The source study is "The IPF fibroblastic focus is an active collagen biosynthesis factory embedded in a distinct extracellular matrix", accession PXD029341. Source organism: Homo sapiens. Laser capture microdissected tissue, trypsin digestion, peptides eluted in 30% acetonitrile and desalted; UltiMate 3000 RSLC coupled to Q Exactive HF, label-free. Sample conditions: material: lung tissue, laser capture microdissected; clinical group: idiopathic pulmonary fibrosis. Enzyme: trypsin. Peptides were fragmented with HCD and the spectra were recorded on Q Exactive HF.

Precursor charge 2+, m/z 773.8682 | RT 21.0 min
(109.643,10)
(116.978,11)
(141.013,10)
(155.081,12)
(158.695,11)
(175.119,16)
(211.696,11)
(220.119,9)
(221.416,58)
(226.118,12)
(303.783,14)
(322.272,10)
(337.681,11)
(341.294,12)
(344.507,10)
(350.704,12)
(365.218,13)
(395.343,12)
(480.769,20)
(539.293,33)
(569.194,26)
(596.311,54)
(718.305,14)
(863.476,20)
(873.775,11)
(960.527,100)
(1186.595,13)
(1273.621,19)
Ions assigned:
m/z 175.119: y1
m/z 539.293: y5
m/z 596.311: y6
m/z 1186.595: y12
m/z 1273.621: y13
Potential peptides: {"DGTSGHP[+15.9949]GP[+15.9949]IGPP[+15.9949]GPR": 0.20, "DGTSGH[+15.9949]P[+15.9949]GPIGPP[+15.9949]GPR": 0.10}
The site of the modification is ambiguous.
Observed mass: 1545.722 Da